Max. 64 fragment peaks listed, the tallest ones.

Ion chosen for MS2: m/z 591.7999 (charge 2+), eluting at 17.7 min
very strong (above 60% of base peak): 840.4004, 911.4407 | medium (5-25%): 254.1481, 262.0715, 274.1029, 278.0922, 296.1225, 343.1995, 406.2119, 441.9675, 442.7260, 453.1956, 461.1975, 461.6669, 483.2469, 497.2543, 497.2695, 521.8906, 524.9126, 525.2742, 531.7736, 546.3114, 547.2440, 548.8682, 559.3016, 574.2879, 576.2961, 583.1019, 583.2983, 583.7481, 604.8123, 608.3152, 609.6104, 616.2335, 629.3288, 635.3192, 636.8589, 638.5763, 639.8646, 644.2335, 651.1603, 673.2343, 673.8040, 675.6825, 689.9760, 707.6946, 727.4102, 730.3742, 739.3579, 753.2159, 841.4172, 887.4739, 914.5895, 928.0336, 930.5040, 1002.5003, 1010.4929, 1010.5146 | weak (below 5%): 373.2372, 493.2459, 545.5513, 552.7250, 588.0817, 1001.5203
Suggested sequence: ATVATMRGVNY
Confidence: confident
Modified residues: none | Calculated mass: 1181.5863 Da | Mass error: -0.9 ppm | Explained intensity: 46% | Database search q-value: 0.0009 | From protein: Conserved oligomeric Golgi complex subunit 7 (Cog7, Q3UM29) | Residues: 760-770 | Organism: Mus musculus | Observed mass: 1181.585 Da
Peak identities: 296.1225 is y2, 608.3152 is y5, 739.3579 is y6, 840.4004 is y7, 911.4407 is y8, 1010.5146 is y9, 343.1995 is b4, 887.4739 is b9, 1001.5203 is b10, 497.2543 is y9-NH3^2+, 254.1481 is b3-H2O, 583.2983 is precursor-NH3^2+

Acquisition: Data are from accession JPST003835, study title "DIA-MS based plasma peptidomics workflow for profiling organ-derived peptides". Species of origin: Mus musculus. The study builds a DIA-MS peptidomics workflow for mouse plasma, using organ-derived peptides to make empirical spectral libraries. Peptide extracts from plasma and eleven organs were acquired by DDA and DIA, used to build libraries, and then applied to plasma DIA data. The sample: material: kidney; extract: endogenous peptide extract. The peptides were measured without protease digestion. The experiment used timsTOF HT as its mass spectrometer.